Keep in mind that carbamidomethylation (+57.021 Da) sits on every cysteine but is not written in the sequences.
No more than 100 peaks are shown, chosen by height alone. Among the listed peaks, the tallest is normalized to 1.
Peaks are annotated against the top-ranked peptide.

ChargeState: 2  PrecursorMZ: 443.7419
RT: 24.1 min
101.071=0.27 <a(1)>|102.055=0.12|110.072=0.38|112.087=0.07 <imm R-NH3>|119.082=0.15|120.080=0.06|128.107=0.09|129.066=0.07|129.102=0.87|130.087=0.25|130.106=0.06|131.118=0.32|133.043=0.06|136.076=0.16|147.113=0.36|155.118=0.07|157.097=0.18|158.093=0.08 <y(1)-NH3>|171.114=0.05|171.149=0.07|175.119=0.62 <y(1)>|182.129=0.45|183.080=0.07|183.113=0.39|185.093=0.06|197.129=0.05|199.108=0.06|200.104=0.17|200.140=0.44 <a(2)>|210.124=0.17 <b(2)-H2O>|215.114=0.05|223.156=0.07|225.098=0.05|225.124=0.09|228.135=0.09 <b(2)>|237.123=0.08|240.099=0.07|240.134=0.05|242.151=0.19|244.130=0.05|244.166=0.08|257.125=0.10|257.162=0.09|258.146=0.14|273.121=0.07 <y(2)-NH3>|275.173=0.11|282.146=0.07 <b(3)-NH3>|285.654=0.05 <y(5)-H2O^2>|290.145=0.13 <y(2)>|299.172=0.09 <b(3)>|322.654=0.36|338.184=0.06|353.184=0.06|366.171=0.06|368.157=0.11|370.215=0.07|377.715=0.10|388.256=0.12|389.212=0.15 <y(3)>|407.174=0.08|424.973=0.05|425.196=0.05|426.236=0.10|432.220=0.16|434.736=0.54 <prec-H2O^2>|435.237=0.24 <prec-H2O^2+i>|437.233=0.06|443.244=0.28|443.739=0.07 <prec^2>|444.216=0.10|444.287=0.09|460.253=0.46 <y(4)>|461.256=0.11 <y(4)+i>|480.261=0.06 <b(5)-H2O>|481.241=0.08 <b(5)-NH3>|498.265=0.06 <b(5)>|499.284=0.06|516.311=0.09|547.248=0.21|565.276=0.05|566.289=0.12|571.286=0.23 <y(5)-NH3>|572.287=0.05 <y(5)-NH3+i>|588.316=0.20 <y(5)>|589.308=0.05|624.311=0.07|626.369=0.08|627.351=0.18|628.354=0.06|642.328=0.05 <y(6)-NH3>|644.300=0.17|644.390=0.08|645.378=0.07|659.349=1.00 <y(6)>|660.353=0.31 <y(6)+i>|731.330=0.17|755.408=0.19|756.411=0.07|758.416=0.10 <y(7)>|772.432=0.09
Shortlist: {"QVAQAVDR": "99%"}
Formula: C36H63N13O13
Calculated mass: 885.4668 Da
Precursor error: +2.7 ppm
Backbone bonds with an ion: 7 of 7
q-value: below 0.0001
Precursor neutral mass: 885.469 Da
Residues whose order the peaks leave open: none

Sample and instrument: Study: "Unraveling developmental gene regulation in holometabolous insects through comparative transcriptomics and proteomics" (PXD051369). Species of origin: Bombyx mori. Conditions of this sample: material: whole animal; time: pupa, day 3 post-pupation; stage: pupa. Digested with trypsin. Which instrument and fragmentation? Orbitrap Exploris 480 and HCD.